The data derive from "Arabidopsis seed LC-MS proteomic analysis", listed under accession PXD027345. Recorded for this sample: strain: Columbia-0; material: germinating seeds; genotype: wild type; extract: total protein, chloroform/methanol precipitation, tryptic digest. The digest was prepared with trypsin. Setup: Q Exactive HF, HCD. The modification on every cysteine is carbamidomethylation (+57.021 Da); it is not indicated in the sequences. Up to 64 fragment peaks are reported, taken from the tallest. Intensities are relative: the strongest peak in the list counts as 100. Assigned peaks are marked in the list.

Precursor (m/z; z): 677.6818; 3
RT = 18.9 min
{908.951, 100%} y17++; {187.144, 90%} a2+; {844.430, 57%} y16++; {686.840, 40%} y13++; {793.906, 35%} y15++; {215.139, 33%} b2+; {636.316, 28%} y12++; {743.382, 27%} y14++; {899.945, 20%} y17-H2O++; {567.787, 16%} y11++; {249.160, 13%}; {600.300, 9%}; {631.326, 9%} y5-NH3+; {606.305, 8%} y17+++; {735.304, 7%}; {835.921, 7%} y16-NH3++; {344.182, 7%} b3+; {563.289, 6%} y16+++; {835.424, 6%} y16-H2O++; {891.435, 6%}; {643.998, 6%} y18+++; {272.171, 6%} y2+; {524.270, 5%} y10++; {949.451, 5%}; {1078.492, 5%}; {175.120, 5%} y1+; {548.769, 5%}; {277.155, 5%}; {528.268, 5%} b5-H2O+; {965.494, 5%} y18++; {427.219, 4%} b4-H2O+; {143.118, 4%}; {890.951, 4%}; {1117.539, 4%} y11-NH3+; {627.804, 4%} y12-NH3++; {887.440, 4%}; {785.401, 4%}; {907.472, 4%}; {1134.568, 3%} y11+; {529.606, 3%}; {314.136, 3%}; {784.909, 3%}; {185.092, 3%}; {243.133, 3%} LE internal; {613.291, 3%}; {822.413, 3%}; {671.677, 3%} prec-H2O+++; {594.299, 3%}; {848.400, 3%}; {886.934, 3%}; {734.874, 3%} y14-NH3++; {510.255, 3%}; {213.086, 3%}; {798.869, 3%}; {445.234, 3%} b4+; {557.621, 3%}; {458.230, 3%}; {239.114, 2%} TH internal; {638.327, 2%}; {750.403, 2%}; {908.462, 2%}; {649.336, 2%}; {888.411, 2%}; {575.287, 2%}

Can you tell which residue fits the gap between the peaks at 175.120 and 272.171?
They sit 97.051 apart, and that matches proline (P) (residue mass 97.053).

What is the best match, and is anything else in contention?
TLETTLTHSSGPASYGRPR [99%]